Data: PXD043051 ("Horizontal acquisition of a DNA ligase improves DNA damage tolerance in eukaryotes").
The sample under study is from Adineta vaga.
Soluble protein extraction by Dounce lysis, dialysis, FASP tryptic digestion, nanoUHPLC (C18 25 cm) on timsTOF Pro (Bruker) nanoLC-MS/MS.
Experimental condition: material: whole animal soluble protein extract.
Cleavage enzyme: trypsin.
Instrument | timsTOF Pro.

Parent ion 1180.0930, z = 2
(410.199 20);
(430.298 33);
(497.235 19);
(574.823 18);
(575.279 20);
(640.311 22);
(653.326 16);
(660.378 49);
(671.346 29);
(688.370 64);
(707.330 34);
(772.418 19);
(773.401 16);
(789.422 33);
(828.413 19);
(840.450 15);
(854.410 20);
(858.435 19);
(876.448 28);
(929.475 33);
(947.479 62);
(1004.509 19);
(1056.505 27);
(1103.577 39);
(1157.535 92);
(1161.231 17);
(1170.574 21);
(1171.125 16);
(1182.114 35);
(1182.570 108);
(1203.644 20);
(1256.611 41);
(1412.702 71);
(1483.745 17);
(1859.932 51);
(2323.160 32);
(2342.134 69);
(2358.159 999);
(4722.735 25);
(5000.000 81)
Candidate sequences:
#1 LENAFLTSAGVVTTTNSLDSYR 99%
Modifications: none; Calculated mass: 2358.1703 Da; Matched intensity: 27%; Bond coverage: 11 of 21; Order taken from the database: L1-F5, N16-S17, L18-R22
Identified fragments:
b4-H2O+	410.199
b5+	575.279
y5+	653.326
b6-NH3+	671.346
b6+	688.370
b7+	789.422
y7+	854.410
b8-H2O+	858.435
b8+	876.448
b9-H2O+	929.475
b9+	947.479
b10+	1004.509
y9+	1056.505
b11+	1103.577
y10+	1157.535
y11+	1256.611
y13+	1412.702
y14+	1483.745